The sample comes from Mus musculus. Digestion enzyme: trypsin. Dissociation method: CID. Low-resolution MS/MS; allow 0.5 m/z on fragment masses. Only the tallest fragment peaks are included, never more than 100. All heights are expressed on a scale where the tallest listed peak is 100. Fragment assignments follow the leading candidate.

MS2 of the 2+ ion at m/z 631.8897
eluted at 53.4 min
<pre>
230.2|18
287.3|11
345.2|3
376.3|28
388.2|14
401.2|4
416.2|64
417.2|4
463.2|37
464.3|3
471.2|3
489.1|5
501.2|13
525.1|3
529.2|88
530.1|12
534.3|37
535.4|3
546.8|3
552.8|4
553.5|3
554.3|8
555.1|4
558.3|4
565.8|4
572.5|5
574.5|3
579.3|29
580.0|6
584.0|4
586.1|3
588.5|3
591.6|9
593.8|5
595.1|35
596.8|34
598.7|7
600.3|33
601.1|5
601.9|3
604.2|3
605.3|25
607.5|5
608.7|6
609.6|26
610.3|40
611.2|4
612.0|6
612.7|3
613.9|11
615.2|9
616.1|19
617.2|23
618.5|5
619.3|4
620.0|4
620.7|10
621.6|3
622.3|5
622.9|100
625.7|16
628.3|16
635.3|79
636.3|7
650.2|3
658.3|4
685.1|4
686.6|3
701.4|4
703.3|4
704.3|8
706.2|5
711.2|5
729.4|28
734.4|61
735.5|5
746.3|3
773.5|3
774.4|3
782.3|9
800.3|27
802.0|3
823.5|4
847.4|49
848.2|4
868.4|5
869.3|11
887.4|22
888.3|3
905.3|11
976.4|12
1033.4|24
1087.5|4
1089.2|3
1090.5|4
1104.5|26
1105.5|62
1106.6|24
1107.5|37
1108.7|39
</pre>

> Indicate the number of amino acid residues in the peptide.
Residue count: 8.

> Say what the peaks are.
y1 at 376.3; a2 at 388.2; b2 at 416.2; b2 isotope at 417.2; y2 at 463.2; y2 isotope at 464.3; a3 at 501.2; b3 at 529.2; b3 isotope at 530.1; y3 at 534.3; y3 isotope at 535.4; b4-H2O at 610.3; b4-H2O isotope at 611.2; precursor-H2O^2+ at 622.9; b4 at 628.3; y4 at 635.3; y4 isotope at 636.3; b5 at 729.4; y5 at 734.4; y5 isotope at 735.5; b6-H2O at 782.3; b6 at 800.3; y6 at 847.4; y6 isotope at 848.2; b7-H2O at 869.3; b7 at 887.4; b7 isotope at 888.3; y7 at 976.4

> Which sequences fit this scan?
[+229.1629]-GELVTASK[+229.1629] [99%]

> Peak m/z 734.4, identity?
The peak at m/z 734.4 belongs to y5, i.e. the last 5 residues (VTASK), charge 1+.

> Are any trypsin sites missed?
None.

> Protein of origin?
Alpha-adducin (Add1, Q9QYC0), residues 536 to 543.

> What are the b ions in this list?
b2, b3, b4, b5, b6 and b7.